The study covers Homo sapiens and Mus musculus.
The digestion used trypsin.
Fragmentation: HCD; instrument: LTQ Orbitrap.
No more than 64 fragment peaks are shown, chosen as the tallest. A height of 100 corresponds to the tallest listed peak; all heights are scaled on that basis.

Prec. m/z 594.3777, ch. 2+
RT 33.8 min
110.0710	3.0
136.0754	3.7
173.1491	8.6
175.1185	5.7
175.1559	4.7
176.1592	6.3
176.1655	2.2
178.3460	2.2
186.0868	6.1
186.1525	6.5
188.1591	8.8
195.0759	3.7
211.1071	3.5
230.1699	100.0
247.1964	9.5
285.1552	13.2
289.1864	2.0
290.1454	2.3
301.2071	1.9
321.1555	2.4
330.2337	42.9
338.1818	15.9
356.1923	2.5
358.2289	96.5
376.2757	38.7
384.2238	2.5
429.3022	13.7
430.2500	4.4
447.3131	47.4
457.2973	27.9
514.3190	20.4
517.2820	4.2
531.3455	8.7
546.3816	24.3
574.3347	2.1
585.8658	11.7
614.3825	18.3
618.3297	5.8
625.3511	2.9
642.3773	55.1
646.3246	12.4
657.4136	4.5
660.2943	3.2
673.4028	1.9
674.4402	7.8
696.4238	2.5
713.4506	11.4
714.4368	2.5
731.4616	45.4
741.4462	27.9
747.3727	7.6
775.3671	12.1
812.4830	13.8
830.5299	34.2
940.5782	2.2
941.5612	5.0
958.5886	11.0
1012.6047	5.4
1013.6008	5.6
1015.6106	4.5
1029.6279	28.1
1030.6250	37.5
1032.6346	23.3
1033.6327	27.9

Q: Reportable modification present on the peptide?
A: Yes, the peptide bears a TMT 6/10/11-plex tag on the N-terminus and a TMT 6/10/11-plex tag on K7.

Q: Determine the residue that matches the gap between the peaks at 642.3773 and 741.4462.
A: Gap of 99.0689 observed, consistent with residue mass 99.0684 for valine (V).

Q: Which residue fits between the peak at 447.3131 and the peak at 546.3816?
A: Gap: 99.0685 | Match: valine (V) | Residue mass: 99.0684

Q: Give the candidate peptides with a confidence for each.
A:
- [TMT6plex]-QVGQVAK[TMT6plex] 99%

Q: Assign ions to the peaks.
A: 230.1699 = tag ion; 358.2289 = b1; 642.3773 = b4; 447.3131 = y2; 731.4616 = y5; 330.2337 = a1; 376.2757 = y1; 830.5299 = y6; 741.4462 = b5; 457.2973 = b2; 546.3816 = y3; 514.3190 = b3; 614.3825 = a4; 812.4830 = b6; 429.3022 = a2; 285.1552 = internal VGQ; 585.8658 = precursor-17(2+); 713.4506 = a5; 674.4402 = y4; 186.0868 = internal GQ; 657.4136 = y4-17; 625.3511 = b4-17; 714.4368 = y5-17; 356.1923 = internal GQVA; 384.2238 = internal VGQV

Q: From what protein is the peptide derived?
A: NudC domain-containing protein 1 (NUDCD1, Q96RS6, Homo sapiens), residues 538 to 544.

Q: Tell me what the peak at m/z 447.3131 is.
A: m/z 447.3131 is y2: the last 2 residues (AK), charge 1+.

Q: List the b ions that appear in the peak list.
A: b1, b2, b3, b4, b5 and b6.

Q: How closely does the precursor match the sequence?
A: Taking 594.3793 as the calculated m/z, the error equals -2.6 ppm.